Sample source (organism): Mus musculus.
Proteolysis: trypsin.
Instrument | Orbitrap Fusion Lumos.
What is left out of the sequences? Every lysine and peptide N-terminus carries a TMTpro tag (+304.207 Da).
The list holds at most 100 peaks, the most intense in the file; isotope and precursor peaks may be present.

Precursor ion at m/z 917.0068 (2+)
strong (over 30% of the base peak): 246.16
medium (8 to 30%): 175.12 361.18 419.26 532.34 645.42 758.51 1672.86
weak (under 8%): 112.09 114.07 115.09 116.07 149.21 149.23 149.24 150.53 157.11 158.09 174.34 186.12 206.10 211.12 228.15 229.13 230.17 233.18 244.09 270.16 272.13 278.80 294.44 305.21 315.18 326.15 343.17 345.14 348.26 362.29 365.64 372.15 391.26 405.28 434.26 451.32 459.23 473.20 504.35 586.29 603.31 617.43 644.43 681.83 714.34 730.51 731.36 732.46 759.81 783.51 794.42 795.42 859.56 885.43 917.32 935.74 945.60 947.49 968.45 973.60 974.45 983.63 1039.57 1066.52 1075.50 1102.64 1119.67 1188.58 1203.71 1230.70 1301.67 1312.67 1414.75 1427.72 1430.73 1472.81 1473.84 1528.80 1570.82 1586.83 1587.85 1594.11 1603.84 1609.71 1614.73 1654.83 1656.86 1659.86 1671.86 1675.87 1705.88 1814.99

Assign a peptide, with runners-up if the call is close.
{"NILLTNEQLEN(deam)AR": "near certain"}

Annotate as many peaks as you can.
175.12 (y1); 246.16 (y2); 361.18 (y3); 603.31 (y5); 731.36 (y6); 974.45 (y8); 1075.50 (y9); 1188.58 (y10); 1301.67 (y11); 1414.75 (y12); 419.26 (b1); 532.34 (b2); 645.42 (b3); 758.51 (b4); 859.56 (b5); 973.60 (b6); 1102.64 (b7); 1230.70 (b8); 1472.81 (b10); 1587.85 (b11); 157.11 (y1-H2O); 158.09 (y1-NH3); 228.15 (y2-H2O); 229.13 (y2-NH3); 343.17 (y3-H2O); 473.20 (y4-NH3); 586.29 (y5-NH3); 714.34 (y6-NH3); 1570.82 (b11-NH3); 391.26 (a1); 504.35 (a2); 617.43 (a3); 730.51 (a4); 945.60 (a6); 244.09 (NE internal); 345.14 (TNE internal); 372.15 (NEQ internal); 112.09 (imm R-NH3); 305.21 (cleaved tag)